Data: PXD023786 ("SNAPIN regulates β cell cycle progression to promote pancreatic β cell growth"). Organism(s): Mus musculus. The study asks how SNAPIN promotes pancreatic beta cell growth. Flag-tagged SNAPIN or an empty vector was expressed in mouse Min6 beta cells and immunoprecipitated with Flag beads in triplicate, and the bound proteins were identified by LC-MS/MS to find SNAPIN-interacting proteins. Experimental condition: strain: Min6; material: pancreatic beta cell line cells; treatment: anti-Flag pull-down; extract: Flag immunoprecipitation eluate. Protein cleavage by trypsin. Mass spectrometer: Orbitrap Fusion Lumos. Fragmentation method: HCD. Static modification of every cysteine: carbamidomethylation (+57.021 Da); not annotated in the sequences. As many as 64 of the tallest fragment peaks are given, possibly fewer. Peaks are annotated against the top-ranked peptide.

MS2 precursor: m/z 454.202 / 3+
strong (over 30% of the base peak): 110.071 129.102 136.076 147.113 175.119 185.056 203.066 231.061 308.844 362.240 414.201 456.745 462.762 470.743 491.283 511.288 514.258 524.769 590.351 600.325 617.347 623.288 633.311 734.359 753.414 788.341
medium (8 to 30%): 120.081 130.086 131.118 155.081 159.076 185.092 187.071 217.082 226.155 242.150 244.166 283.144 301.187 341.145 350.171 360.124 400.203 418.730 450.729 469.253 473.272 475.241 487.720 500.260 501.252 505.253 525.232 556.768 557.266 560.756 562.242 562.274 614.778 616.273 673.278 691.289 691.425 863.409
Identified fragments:
y1: 147.113
y3: 362.240
y4: 491.283
y5: 590.351
y6: 753.414
y7^2+: 450.729
y8^2+: 501.252
y10^2+: 623.288
b2: 231.061
y1-H2O: 129.102
y1-NH3: 130.086
y4-H2O: 473.272
y7-CH4SO^2+: 418.730
y8-CH4SO^2+: 469.253
y9-H2O^2+: 556.768
y9-NH3^2+: 557.266
y10-NH3^2+: 614.778
a2: 203.066
immonium Y: 136.076
Likeliest peptide: DDETM(+15.99)YVESKK (secure)
Elemental formula: C56H89N13O24S
Monoisotopic mass: 1359.5864 Da
Matched intensity: 35%
Bond coverage: 9 of 10
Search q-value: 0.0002
Species: Mus musculus
Neutral mass: 1359.584 Da
Stretches of unproven order: S9-K10
Likely interfering peptide: LQAGEETASHYR (3+, m/z 454.55): y1 175.119, b2 242.150, y3 475.241, y4 562.274, y5 633.311, y6 734.359